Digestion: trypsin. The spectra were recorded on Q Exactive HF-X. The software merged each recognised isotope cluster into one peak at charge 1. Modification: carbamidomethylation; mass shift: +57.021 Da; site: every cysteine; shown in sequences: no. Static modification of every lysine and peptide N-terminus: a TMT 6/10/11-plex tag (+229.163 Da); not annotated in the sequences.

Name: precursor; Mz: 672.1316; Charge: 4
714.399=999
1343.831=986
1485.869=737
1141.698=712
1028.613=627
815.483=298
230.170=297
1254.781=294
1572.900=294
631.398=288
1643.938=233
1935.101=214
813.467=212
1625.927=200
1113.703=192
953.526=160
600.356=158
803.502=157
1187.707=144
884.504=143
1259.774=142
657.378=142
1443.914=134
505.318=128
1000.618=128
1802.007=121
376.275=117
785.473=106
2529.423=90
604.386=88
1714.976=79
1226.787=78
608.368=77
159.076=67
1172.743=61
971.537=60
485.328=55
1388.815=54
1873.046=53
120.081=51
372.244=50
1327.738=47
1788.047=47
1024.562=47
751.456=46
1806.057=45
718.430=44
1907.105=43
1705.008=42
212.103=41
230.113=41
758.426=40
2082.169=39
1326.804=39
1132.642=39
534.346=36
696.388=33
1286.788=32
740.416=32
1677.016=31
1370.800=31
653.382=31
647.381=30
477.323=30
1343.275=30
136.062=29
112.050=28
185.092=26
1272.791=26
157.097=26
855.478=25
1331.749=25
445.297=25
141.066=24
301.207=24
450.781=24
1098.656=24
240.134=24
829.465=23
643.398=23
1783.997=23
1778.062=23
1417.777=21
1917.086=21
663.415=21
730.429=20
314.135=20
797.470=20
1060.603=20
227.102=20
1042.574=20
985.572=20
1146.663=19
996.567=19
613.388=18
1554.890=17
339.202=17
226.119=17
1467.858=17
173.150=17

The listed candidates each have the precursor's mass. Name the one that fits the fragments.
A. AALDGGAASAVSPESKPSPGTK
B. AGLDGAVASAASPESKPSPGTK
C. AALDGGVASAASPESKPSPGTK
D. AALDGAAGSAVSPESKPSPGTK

Selected: C, AALDGGVASAASPESKPSPGTK.

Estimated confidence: firm
Marked peaks:
int. AS-H2O	141.066
int. GV	157.097
int. AS	159.076
int. SP	185.092
int. ASA-H2O	212.103
int. PE	227.102
int. ASA	230.113
tag ion	230.170
b1	301.207
int. SPE	314.135
b2	372.244
y1	376.275
int. SK	445.297
y2	477.323
b3	485.328
y3	534.346
b4	600.356
y4-H2O	613.388
y4	631.398
b5	657.378
b6-H2O	696.388
b6	714.399
y5	718.430
a7	785.473
y6-H2O	797.470
b7	813.467
y6	815.483
int. PESKPS	855.478
b8	884.504
b9-H2O	953.526
b9	971.537
b10-H2O	1024.562
b10	1042.574
y7	1172.743
y8	1259.774
y9-H2O	1370.800
y9	1388.815
y10-H2O	1467.858
y10	1485.869
y11-H2O	1554.890
y11	1572.900
y12-H2O	1625.927
y12	1643.938
y13	1714.976
y14-H2O	1783.997
y14	1802.007
y15	1873.046